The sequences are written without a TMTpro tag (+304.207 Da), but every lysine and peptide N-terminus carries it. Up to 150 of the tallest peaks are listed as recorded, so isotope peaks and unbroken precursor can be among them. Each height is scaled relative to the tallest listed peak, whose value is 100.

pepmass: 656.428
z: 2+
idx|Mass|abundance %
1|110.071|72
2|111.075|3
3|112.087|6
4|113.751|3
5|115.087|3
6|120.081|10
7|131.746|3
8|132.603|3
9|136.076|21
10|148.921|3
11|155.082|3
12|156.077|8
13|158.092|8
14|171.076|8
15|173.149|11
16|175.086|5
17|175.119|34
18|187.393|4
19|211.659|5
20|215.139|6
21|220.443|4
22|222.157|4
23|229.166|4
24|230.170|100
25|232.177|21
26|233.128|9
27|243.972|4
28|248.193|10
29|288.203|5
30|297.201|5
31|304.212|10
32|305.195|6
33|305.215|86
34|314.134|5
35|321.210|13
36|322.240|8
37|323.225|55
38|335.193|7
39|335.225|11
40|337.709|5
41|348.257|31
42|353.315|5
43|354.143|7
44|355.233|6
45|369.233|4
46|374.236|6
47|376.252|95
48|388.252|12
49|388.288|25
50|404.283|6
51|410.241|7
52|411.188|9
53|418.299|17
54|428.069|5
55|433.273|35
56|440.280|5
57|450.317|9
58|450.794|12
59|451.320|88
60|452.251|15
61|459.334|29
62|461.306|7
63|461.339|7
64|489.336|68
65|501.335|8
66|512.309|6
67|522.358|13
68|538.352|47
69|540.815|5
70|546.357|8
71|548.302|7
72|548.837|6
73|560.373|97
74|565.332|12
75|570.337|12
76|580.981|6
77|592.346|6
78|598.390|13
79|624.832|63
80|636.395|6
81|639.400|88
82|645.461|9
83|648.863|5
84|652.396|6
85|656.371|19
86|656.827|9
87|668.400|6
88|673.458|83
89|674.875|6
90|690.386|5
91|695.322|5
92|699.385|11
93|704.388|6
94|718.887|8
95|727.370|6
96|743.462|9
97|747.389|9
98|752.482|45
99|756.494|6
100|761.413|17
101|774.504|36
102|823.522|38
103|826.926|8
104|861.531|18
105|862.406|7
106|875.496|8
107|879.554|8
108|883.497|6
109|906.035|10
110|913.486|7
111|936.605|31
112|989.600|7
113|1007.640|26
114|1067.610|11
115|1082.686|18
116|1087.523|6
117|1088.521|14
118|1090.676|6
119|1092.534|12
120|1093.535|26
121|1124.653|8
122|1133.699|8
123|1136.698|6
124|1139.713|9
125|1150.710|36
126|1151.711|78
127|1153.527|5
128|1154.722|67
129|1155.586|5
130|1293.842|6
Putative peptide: ALAITSK, probability 99%
Modified residues: only the fixed ones | Chemical formula: C47[13C]14H108N10[15N]4O16 | Theoretical neutral mass: 1310.8419 Da | Share of listed intensity explained: 38% | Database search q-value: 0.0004 | Protein's organism: Mus musculus | Residues the ladder does not order: none
Fragment ions: b3 at 560.37, b1 at 376.25, y3 at 639.40, y1 at 451.32, whole tag at 305.22, b4 at 673.46, b2 at 489.34, y2 at 538.35, y4 at 752.48, y5 at 823.52, b5 at 774.50, a1 at 348.26, y6 at 936.61, b6 at 861.53, a4 at 645.46, a2 at 461.34, b5-H2O at 756.49

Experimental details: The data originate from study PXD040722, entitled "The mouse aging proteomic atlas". Species: Mus musculus. Conditions of this sample: strain: C57BL/6J; genotype: wild type; mixed in run: ages 6, 15, 24 and 30 months. The digesting enzyme was trypsin. Which instrument? Orbitrap Fusion Lumos.